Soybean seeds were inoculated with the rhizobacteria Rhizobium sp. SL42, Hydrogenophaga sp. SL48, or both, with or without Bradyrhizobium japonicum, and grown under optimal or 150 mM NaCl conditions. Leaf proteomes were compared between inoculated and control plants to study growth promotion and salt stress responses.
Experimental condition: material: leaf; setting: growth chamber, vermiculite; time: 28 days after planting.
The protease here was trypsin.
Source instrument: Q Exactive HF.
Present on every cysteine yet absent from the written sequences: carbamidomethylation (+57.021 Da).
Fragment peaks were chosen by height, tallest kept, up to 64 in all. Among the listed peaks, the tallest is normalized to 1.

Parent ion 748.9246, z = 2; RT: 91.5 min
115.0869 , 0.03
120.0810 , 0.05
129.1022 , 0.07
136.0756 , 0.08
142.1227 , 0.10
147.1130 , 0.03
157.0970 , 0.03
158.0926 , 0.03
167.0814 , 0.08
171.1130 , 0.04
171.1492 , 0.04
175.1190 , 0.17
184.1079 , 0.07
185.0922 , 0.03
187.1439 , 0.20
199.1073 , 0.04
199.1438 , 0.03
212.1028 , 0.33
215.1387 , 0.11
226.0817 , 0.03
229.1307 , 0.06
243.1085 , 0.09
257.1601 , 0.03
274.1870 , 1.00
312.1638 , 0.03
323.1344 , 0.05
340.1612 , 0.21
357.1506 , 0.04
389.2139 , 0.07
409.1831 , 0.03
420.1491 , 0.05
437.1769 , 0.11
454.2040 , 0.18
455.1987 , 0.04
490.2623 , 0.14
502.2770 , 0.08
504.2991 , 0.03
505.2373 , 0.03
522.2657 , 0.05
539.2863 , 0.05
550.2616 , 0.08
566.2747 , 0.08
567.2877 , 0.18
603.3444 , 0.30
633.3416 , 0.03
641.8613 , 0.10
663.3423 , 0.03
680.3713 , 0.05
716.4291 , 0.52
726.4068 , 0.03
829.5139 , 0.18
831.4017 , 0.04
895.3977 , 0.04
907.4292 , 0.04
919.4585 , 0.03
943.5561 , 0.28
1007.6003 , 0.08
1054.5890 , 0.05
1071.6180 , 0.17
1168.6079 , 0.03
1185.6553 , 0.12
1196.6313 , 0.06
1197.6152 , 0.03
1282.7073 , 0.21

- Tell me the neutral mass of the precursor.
  The value is 1495.835 Da, the product of (m/z − 1.00728) and 2.

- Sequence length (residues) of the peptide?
  Residue count: 13.

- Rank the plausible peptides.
  ITPNQNIILTDVR
Certainty: 99%

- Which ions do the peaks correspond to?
  274.1870 = y2, 716.4291 = y6, 212.1028 = int PN, 603.3444 = y5, 943.5561 = y8, 1282.7073 = y11, 340.1612 = int PNQ, 187.1439 = a2, 829.5139 = y7, 454.2040 = int PNQN, 567.2877 = int PNQNI, 175.1190 = y1, 1071.6180 = y9, 490.2623 = y4, 1185.6553 = y10, 215.1387 = b2, 641.8613 = y11++, 243.1085 = int NQ, 184.1079 = int PN-CO, 389.2139 = y3, 680.3713 = int PNQNII, 1054.5890 = y9-NH3, 199.1073 = int TP, 357.1506 = int NQN, 171.1130 = int TP-CO, 158.0926 = y1-NH3, 257.1601 = y2-NH3, 633.3416 = y11-NH3++

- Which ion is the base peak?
  What appears at m/z 274.1870 is y2, namely the last 2 residues (VR), charge 1+.